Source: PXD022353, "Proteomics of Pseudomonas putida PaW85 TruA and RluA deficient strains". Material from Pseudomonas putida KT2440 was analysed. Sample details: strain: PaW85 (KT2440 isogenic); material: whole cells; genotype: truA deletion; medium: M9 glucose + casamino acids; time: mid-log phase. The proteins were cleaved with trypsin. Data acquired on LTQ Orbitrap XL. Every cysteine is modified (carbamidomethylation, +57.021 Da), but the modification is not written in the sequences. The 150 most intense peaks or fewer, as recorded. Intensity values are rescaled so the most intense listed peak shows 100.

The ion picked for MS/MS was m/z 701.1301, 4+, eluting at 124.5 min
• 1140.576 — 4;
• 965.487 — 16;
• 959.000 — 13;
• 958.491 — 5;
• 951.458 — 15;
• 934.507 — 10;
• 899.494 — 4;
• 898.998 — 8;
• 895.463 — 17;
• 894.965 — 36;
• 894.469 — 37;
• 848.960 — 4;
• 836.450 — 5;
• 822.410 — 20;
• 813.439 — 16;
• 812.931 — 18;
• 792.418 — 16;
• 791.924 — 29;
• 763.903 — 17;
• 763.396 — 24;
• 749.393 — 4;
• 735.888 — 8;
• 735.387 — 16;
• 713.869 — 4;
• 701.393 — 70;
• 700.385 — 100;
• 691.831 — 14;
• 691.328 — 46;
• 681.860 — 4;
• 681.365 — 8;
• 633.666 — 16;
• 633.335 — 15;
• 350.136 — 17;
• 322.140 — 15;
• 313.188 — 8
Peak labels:
| m/z | ion |
|---|---|
| 735.39 | y13++ |
| 791.92 | y14++ +I |
| 899.00 | y16++ +TL |
| 633.34 | b5 |
| 934.51 | b8 +SLT |
| 735.89 | y13++ M+1 |
| 792.42 | y14++ M+1 |
| 899.49 | y16++ M+1 |
Proposed peptide: KVYNQSLTATLIETHGEAKTEQIVK (prob. 0.60)
Measured neutral mass: 2800.491 Da